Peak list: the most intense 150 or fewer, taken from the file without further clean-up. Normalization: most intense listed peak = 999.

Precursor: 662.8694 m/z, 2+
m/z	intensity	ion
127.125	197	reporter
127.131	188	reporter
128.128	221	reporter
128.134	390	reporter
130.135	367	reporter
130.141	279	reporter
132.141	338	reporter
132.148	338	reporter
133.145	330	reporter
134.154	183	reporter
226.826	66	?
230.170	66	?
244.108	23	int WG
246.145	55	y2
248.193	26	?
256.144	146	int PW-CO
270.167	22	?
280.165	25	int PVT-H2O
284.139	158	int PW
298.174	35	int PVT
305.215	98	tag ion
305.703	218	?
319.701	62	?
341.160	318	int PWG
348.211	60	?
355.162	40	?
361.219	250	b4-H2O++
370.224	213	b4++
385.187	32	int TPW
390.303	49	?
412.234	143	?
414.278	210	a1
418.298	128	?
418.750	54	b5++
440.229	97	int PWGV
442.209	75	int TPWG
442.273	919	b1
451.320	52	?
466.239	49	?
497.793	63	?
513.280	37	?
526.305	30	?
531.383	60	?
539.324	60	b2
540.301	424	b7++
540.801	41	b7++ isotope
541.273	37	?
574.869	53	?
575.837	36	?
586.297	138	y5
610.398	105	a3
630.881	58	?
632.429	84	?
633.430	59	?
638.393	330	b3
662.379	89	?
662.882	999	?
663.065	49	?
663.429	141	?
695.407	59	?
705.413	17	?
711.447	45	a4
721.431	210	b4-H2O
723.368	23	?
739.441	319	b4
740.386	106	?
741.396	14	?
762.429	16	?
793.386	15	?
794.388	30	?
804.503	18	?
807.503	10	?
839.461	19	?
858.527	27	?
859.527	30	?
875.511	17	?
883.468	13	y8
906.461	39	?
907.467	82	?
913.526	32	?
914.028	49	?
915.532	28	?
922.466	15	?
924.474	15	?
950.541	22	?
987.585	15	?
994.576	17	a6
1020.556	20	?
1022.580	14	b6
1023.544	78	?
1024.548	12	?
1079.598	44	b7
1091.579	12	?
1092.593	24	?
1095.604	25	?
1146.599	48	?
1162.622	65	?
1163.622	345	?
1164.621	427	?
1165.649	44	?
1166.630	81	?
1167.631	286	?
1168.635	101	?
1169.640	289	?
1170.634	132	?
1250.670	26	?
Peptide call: (tmtpro)-HPVTPWGVQ (0.98)
Calculated monoisotopic mass: 1323.7260 Da; Precursor mass error: -1.3 ppm; Intensity explained: 57%; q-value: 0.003; Measured neutral mass: 1323.724 Da; Peptide ends: one end was not made by the enzyme; Residues the ladder does not order: V8-Q9

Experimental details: Digestion of the proteins employed trypsin. Spectra were acquired on Orbitrap Fusion Lumos.